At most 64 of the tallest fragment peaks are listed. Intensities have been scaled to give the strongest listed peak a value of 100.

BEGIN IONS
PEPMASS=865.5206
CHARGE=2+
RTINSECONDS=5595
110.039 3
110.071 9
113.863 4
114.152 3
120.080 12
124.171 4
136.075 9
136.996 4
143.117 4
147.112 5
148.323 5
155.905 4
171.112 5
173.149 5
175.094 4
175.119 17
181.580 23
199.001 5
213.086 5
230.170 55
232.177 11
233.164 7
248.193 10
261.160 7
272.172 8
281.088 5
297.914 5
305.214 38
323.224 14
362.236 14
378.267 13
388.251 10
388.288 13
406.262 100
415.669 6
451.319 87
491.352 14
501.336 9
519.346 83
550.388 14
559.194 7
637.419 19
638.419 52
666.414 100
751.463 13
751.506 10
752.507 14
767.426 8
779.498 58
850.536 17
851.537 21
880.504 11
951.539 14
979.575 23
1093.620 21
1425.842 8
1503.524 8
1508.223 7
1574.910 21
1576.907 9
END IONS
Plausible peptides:
- [TMTpro]-TLFLAENSVK[TMTpro] [high, 99%]
Elemental formula: C67[13C]14H134N14[15N]4O22 | Share of listed intensity explained: 66% | Bond coverage: 9 of 9 | Source protein: Protein sidekick-2 (Sdk2, Q6V4S5) | Residues: 1681-1690 | Organism: Mus musculus | Precursor neutral mass: 1729.027 Da
Matched peaks:
m/z 120.080: imm F
m/z 233.164: int. LF-CO
m/z 261.160: int. LF
m/z 305.214: cleaved tag
m/z 378.267: a1
m/z 406.262: b1
m/z 451.319: y1
m/z 491.352: a2
m/z 501.336: b2-H2O
m/z 519.346: b2
m/z 550.388: y2
m/z 637.419: y3
m/z 638.419: a3
m/z 666.414: b3
m/z 751.463: y4
m/z 751.506: a4
m/z 779.498: b4
m/z 850.536: b5
m/z 880.504: y5
m/z 951.539: y6
m/z 979.575: b6
m/z 1093.620: b7

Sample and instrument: Species sampled: Mus musculus. Recorded for this sample: material: chondrocytes; extract: total protein (unenriched); fraction: 04. Proteolysis was carried out with trypsin. Mass spectrometer: Orbitrap Fusion Lumos.